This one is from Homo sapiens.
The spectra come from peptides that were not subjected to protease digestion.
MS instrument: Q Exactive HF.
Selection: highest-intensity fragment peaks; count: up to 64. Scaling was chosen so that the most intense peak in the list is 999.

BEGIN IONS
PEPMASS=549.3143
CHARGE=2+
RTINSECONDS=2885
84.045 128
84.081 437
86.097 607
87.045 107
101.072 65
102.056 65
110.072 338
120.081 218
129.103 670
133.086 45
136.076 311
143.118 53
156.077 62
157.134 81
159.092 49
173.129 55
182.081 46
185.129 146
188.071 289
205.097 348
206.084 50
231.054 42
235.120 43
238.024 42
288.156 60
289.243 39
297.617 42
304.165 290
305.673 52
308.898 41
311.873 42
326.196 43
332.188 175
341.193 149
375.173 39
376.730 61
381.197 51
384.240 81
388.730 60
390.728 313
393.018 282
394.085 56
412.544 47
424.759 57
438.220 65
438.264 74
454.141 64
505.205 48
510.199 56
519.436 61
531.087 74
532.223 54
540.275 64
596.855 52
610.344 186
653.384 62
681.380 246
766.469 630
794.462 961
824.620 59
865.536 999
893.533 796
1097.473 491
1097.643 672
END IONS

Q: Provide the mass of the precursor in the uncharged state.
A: With 1.00728 as the proton mass, (m/z − 1.00728) × 2 = 1096.614 Da.

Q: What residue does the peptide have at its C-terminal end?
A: Tryptophan, symbol W.

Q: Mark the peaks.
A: 205.097 = y1 +W | 304.165 = y2 +V | 381.197 = b3 +SRH | 610.344 = b5 +TK | 305.673 = b5^2+ | 681.380 = b6 +A | 341.193 = b6^2+ | 794.462 = b7 +I | 893.533 = b8 +V | 332.188 = b6-H2O^2+ | 388.730 = b7-H2O^2+ | 438.264 = b8-H2O^2+ | 653.384 = a6 | 766.469 = a7 | 865.536 = a8 | 84.081 = imm K-NH3 | 86.097 = imm L/I | 110.072 = imm H | 159.092 = imm W

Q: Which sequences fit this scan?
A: SRHTKAIVW (prob. 0.98)

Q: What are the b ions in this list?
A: b3, b5, b6, b7 and b8.

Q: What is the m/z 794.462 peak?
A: The identity of the m/z 794.462 peak is b7: the first 7 residues (SRHTKAI), charge 1+.

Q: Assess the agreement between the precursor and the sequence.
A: Computed m/z 549.3144, giving -0.1 ppm error.

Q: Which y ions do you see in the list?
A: y1 and y2.